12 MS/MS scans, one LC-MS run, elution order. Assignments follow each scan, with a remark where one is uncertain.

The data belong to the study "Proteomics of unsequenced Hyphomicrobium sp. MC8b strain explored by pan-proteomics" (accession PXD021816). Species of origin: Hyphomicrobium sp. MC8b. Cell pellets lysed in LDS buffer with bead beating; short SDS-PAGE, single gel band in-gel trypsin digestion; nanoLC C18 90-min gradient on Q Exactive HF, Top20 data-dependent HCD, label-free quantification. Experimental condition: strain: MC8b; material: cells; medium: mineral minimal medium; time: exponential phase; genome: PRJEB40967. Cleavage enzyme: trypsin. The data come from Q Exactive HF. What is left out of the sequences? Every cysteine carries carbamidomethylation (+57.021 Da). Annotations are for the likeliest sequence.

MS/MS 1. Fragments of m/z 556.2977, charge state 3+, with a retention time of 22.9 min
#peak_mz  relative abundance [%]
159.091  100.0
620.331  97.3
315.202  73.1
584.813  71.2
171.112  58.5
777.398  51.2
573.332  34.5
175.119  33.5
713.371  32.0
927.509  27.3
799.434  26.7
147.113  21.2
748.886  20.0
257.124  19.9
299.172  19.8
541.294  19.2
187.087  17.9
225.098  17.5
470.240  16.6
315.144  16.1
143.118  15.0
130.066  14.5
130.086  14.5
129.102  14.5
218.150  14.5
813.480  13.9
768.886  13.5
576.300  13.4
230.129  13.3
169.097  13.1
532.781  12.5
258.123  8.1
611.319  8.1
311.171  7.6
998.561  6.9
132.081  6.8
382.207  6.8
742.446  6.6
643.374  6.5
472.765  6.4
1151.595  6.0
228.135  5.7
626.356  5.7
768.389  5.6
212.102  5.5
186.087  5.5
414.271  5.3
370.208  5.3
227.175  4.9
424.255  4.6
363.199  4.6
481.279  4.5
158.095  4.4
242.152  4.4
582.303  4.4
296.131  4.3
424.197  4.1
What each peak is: 363.199 is y3 +SSR[+14.0157], 573.332 is y5 +PL, 472.765 is y8 2+ +QSR, 541.294 is y9 2+ +H, 584.813 is y10 2+ +S, 620.331 is y11 2+ +A, 713.371 is y12 2+ +W, 748.886 is y13 2+ +A, 777.398 is y14 2+ +G, 171.112 is b2 +IG, 242.152 is b3 +A, 230.129 is y4-NH3 2+, 799.434 is y7-NH3, 927.509 is y8-NH3, 532.781 is y9-NH3 2+, 1151.595 is y10-NH3, 576.300 is y10-NH3 2+, 611.319 is y11-H2O 2+, 768.389 is y14-H2O 2+, 768.886 is y14-NH3 2+, 143.118 is a2, 225.098 is int(SH), 258.123 is int(AW), 315.144 is int(GAW), 159.091 is imm. W
Assignment: IGAWASHQSRPLSSR[+14.0157], 30% / IGAWASHQSR[+14.0157]PLSSR, 25%
The site of the modification is ambiguous.

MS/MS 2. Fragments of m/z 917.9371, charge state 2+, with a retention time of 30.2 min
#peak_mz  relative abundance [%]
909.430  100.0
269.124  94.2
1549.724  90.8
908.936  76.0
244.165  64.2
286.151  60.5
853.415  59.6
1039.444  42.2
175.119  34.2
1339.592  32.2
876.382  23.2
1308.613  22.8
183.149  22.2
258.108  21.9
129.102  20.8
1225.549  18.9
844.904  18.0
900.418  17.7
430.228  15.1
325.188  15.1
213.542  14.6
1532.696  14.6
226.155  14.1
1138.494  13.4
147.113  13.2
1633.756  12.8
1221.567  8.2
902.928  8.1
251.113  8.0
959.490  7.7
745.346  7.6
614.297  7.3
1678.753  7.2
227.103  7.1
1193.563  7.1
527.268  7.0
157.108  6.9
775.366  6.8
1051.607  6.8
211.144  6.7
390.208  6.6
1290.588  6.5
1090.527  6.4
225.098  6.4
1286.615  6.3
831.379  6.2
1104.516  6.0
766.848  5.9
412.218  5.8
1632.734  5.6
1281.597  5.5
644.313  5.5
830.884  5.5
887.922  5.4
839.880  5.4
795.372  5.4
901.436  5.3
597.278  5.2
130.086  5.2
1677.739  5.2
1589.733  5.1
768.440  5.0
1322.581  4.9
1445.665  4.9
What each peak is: -
Assignment: not identified

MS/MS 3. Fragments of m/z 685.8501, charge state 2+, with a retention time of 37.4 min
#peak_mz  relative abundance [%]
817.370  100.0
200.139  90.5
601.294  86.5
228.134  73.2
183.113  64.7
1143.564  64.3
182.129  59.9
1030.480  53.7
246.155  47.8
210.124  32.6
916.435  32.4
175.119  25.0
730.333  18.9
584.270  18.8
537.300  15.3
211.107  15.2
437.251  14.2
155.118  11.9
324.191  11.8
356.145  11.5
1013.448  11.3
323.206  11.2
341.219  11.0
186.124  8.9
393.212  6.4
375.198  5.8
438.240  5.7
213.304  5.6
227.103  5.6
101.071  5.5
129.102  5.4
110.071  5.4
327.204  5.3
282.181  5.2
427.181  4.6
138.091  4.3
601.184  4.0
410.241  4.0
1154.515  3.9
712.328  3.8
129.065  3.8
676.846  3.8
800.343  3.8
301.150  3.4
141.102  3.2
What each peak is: -
Assignment: unidentified

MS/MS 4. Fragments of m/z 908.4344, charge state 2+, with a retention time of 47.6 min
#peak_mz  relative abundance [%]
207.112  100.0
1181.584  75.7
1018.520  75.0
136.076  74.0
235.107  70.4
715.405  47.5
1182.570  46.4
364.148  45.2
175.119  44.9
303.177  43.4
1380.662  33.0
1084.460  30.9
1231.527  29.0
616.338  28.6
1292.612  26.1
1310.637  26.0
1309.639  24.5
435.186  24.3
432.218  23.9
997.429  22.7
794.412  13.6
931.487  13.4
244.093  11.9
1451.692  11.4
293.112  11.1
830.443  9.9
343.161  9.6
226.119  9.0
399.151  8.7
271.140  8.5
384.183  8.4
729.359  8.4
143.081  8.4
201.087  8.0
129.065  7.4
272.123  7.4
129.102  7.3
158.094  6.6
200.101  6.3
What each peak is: 175.119 is y1 +R, 303.177 is y2 +Q, 432.218 is y3 +E, 616.338 is y5 +AI, 715.405 is y6 +V, 830.443 is y7 +D, 931.487 is y8 +T, 1018.520 is y9 +S, 1181.584 is y10 +Y, 1309.639 is y11 +Q, 1380.662 is y12 +A, 1451.692 is y13 +A, 235.107 is b2 +AY, 364.148 is b3 +E, 435.186 is b4 +A, 158.094 is y1-NH3, 1292.612 is y11-NH3, 207.112 is a2, 143.081 is int(AA), 200.101 is int(AQ), 201.087 is int(EA), 271.140 is int(AAQ), 272.123 is int(EAA), 293.112 is int(YE), 136.076 is imm. Y, 1310.637 is y11 isotope
Assignment: AYEAAQYSTDVAIEQR isolated at M+1, 99%
Formula: C78H119N21O29; Bond coverage: 13 of 15; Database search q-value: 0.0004

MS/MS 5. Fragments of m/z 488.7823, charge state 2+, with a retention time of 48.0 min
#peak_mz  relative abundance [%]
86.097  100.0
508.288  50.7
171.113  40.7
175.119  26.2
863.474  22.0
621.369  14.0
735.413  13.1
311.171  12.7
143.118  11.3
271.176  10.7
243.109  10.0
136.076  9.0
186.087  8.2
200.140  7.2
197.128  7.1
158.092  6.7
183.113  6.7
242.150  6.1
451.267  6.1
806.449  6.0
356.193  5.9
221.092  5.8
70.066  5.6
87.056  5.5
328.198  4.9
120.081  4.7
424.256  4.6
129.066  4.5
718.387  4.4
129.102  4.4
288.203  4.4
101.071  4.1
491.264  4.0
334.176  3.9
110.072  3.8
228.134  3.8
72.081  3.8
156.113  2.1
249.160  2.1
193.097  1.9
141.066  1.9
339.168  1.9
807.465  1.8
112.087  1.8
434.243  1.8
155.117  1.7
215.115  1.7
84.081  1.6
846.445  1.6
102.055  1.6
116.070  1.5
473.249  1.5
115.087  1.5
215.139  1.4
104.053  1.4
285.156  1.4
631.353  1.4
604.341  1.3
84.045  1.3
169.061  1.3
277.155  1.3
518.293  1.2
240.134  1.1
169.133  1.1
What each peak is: -
Assignment: no confident match

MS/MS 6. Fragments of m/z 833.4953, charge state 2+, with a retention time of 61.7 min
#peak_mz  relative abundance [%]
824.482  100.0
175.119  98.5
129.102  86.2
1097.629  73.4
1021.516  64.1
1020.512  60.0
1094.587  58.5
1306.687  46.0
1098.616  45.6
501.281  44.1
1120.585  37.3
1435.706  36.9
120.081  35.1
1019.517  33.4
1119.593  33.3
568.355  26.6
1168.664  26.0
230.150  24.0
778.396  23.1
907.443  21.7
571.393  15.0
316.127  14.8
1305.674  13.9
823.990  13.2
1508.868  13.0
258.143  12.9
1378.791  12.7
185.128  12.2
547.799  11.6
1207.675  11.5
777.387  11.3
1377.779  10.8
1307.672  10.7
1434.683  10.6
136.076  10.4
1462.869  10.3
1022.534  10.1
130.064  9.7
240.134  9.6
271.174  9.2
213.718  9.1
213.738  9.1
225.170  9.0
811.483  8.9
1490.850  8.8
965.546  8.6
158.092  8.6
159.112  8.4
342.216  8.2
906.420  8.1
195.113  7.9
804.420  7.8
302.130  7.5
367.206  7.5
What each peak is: 175.119 is y1 +R, 571.393 is y5, 1097.629 is y11, 1168.664 is y12 +A, 1508.868 is y15 +LNL, 568.355 is b5, 965.546 is b10, 1094.587 is b11 +E, 547.799 is b11 2+, 1207.675 is b12 +I, 1377.779 is b14 +VA, 1490.850 is b15 +L, 158.092 is y1-NH3, 271.174 is y2-NH3, 342.216 is y3-NH3, 367.206 is b3-NH3, 1462.869 is a15, 823.990 is p-H2O 2+, 824.482 is p-NH3 2+, 1378.791 is b14 isotope
Assignment: RLNLAPGATAEIVALR isolated at M+1, 99%
Formula: C73H129N23O21; Bond coverage: 8 of 15; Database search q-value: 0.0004

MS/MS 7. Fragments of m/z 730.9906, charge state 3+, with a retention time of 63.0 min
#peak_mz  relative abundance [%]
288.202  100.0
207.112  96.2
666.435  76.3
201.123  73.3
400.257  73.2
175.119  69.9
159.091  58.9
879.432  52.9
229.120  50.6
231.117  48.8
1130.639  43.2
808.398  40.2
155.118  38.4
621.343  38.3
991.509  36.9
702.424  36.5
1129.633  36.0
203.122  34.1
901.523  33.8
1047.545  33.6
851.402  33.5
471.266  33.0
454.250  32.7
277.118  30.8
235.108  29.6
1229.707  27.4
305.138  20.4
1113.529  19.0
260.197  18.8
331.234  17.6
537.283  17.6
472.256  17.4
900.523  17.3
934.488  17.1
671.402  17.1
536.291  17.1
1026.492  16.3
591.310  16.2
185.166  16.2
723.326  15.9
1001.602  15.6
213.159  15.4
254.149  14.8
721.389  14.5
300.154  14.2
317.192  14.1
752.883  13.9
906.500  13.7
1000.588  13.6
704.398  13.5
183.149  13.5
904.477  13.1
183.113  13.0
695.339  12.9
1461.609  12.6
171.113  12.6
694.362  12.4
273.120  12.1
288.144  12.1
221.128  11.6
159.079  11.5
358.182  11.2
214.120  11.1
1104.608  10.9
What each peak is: 175.119 is y1 +R, 288.202 is y2 +I, 694.362 is y5 +YQD, 808.398 is y6 +N, 879.432 is y7 +A, 1026.492 is y8 +F, 1113.529 is y9 +S, 229.120 is b2 +EV, 695.339 is b7-H2O, 201.123 is a2
Assignment: EVVAGQECGM[+15.9949]SFANYQDIR isolated at M+1, 90%
Formula: C91H140N26O33S2; Bond coverage: 8 of 18; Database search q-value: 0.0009

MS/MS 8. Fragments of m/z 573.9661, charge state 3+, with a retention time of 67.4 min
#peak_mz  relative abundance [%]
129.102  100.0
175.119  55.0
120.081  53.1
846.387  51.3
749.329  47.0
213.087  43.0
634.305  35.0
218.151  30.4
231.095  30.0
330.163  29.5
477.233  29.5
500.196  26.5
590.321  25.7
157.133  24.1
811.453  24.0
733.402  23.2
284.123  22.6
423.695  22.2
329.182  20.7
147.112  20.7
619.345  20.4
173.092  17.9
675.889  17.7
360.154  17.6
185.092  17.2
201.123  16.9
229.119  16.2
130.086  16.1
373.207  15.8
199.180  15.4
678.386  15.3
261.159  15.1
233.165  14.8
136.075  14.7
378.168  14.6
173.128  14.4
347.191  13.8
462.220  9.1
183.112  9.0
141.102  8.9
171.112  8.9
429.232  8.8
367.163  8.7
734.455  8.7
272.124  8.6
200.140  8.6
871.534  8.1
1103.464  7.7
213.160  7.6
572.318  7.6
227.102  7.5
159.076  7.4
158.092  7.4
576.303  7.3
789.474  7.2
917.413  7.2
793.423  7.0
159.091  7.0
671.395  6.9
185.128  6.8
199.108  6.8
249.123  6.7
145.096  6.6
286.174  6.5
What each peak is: 147.112 is y1 +K, 218.151 is y2 +A, 347.191 is y3 +E, 462.220 is y4 +D, 634.305 is y6 +AT, 749.329 is y7 +D, 846.387 is y8 +P, 423.695 is y8 2+, 917.413 is y9 +A, 261.159 is b2 +IF, 590.321 is b5 +TEV, 129.102 is y1-H2O, 130.086 is y1-NH3, 200.140 is y2-H2O, 201.123 is y2-NH3, 329.182 is y3-H2O, 330.163 is y3-NH3, 233.165 is a2, 284.123 is int(APD), 360.154 is int(FTE-H2O), 378.168 is int(FTE), 429.232 is int(TEVV), 477.233 is int(FTEV), 500.196 is int(PDATD), 120.081 is imm. F
Assignment: IFTEVVIAPDATDEAK isolated at M+1, 99%
Formula: C77H123N17O27; Bond coverage: 10 of 15; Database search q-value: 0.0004

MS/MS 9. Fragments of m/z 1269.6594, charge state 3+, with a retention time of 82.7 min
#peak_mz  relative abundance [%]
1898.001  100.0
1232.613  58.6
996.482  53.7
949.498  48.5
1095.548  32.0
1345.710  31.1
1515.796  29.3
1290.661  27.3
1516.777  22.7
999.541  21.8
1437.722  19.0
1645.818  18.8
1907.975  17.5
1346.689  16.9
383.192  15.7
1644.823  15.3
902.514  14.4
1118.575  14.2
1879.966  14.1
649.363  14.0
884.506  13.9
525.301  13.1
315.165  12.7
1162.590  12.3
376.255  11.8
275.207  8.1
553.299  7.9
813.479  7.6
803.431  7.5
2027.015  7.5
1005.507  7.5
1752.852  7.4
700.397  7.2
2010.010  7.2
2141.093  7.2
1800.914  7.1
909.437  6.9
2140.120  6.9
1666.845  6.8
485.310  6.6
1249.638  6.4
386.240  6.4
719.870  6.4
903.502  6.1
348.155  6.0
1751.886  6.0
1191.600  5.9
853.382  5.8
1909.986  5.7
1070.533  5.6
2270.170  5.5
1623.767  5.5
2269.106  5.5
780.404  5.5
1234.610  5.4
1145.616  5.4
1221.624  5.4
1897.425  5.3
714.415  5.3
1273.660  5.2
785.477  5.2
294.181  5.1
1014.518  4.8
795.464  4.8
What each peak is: 275.207 is y2 +KK, 376.255 is y3 +T, 649.363 is y5 +SW, 780.404 is y6 +M, 909.437 is y7 +E, 996.482 is y8 +S, 1095.548 is y9 +V, 1232.613 is y10 +H, 1345.710 is y11 +I, 1515.796 is y13 +GL, 1644.823 is y14 +E, 1800.914 is y16 +GV, 1898.001 is y17 +P, 949.498 is y17 2+, 2027.015 is y18 +E, 2140.120 is y19 +L, 386.240 is b4, 485.310 is b5 +V, 700.397 is b7 +TN, 813.479 is b8 +I, 884.506 is b9 +A, 999.541 is b10 +D, 1162.590 is b11 +Y, 1290.661 is b13 +GA, 1437.722 is b14 +F, 1907.975 is b18, 1879.966 is y17-H2O, 2010.010 is y18-NH3, 1005.507 is y18-NH3 2+, 1249.638 is y22-NH3 2+, 1751.886 is y32-H2O 2+, 795.464 is b8-H2O, 1273.660 is b13-NH3, 1221.624 is b24-H2O 2+, 1346.689 is b26-H2O 2+, 315.165 is int(VTN), 383.192 is int(EPGV), 553.299 is int(PGVEGL), 1645.818 is y14 isotope
Assignment: VKGTVTNIADYGAFVELEPGVEGLIHVSEMSWTKK isolated at M+2, 99%
Formula: C172H270N42O53S; Bond coverage: 24 of 34; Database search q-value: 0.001

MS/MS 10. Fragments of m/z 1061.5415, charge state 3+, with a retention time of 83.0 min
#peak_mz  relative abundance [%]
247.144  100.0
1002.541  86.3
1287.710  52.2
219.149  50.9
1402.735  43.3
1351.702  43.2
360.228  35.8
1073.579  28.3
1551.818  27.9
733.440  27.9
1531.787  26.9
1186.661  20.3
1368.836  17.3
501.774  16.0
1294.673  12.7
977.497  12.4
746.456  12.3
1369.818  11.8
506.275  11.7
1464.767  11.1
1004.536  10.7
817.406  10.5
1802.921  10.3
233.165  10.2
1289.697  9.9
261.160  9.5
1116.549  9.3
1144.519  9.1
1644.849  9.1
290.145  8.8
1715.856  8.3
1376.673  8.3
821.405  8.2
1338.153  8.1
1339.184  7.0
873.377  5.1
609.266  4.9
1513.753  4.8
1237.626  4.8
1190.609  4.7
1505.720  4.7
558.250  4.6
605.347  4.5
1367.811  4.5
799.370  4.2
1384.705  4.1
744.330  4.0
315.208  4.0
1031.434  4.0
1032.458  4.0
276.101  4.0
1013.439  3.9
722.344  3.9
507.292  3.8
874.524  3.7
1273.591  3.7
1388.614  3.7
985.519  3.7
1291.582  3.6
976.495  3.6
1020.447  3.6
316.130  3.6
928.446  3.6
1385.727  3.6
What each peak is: 506.275 is y4, 605.347 is y5 +V, 733.440 is y6 +K, 247.144 is b2 +VF, 360.228 is b3 +I, 507.292 is b4 +F, 1339.184 is b26 2+, 1237.626 is y24-H2O 2+, 219.149 is a2
Assignment: VFIFPSSGTGAWESAIENTLAVGDKVLMSR, 60%

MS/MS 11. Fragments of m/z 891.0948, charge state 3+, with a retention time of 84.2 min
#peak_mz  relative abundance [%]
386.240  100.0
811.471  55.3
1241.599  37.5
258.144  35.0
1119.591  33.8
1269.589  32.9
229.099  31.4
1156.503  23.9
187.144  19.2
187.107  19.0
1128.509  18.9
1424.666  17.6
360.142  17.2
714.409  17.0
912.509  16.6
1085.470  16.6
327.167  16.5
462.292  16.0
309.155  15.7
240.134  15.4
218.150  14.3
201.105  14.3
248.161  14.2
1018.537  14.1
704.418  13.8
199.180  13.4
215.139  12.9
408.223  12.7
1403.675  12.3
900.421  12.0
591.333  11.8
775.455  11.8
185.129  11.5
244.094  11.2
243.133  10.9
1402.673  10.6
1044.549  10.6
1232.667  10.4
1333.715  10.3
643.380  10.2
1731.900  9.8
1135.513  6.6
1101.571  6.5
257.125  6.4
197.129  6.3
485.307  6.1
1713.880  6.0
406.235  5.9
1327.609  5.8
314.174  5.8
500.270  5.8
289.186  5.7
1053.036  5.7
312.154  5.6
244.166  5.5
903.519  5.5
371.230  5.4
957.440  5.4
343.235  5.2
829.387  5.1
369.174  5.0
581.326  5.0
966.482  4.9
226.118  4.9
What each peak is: 218.150 is y2 +AK, 289.186 is y3 +A, 386.240 is y4 +P, 485.307 is y5 +V, 643.380 is y7 +GT, 714.409 is y8 +A, 811.471 is y9 +P, 406.235 is y9 2+, 912.509 is y10 +T, 1402.673 is y14, 1085.470 is b11, 1156.503 is b12 +A, 1269.589 is b13 +L, 1128.509 is a12, 1241.599 is a13, 226.118 is int(PAG), 240.134 is int(PAA), 257.125 is int(GQA), 258.144 is int(GTV), 327.167 is int(TPAG), 360.142 is int(PMM), 1403.675 is y14 isotope
Assignment: AVVDGAAM[+15.9949]FGQALPMMMTPAGTVPAAK, carrying a sodium ion in place of a proton (+21.982 Da) at an undetermined site, 40%

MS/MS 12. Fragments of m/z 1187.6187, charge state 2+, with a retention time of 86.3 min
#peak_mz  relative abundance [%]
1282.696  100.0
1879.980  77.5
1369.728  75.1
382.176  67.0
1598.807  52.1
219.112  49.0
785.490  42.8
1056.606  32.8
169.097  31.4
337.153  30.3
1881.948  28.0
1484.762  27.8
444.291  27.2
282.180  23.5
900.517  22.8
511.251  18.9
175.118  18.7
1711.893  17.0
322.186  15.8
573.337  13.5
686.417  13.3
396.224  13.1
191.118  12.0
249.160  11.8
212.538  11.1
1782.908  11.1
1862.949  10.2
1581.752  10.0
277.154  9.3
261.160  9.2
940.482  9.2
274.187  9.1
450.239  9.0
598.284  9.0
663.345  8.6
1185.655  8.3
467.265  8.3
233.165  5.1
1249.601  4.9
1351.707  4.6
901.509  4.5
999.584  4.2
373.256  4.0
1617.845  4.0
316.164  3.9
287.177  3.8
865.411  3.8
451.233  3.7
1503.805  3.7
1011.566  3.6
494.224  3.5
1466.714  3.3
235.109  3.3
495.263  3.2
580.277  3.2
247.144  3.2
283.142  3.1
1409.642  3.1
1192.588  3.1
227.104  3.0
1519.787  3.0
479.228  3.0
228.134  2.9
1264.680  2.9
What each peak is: -
Assignment: unassigned